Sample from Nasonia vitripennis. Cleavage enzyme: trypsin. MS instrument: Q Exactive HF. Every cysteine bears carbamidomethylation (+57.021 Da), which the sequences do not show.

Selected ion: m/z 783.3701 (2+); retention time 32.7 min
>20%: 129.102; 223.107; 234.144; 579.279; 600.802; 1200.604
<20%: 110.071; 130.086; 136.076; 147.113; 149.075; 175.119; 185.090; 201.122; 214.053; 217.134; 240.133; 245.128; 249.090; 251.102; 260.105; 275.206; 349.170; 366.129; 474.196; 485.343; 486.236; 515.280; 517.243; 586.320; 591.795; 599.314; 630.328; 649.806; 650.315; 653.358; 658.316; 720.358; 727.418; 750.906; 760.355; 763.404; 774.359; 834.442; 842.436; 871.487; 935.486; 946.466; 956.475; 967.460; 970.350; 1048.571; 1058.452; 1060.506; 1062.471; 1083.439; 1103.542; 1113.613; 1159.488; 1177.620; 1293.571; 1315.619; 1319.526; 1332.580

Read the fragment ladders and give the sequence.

With a charge of 2+, the precursor at m/z 783.3701 amounts to 1564.726 Da as a neutral molecule.

y ions, from the C-terminus, starting at water plus a proton (19.018):
y1 147.113: +128.095 = K
y2 234.144: +87.031 = S
y3 349.170: +115.026 = D
y4 486.236: +137.066 = H
y5 599.314: +113.078 = L/I
y7 842.436: +243.122 = maybe D + K, or R + S; order not shown
y8 956.475: +114.039 = N
y9 1103.542: +147.067 = F
y10 1200.604: +97.062 = P
y11 1315.619: +115.015 = D
Subtracting the last y ion from MH+: 250.11 = maybe S + Y; order not shown

b-ion ladder, read starting at the N-terminus, from a single proton (1.007):
b2 251.102: +250.095 = maybe S + Y; order not shown
b3 366.129: +115.027 = D
b? 1332.580: +966.451 = an open gap
How far from the last b ion to MH+ minus water? 215.14 = maybe K + S; order not shown

What the steps support is <gap 250.095>DPFN<gap 243.122>LHDSK; they leave the rest open. Read L as L or I.

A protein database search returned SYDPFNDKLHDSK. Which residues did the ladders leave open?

250.095 = SY (calculated 250.095)
243.122 = DK (calculated 243.122)
Peptide mass: 1564.716 Da (calculated).

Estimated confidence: 90%
Ion assignments: y1 = 147.113, y2 = 234.144, y3 = 349.170, y4 = 486.236, y5 = 599.314, y7 = 842.436, y8 = 956.475, y9 = 1103.542, y10 = 1200.604, y10++ = 600.802, y11 = 1315.619, y11++ = 658.316, b2 = 251.102, b3 = 366.129, b11 = 1332.580, y1-H2O = 129.102, y1-NH3 = 130.086, y10-H2O++ = 591.795, y11-NH3++ = 649.806, a2 = 223.107, parent-H2O++ = 774.359, int PF-CO = 217.134, int PF = 245.128, int DPFN = 474.196, imm(H) = 110.071, imm(Y) = 136.076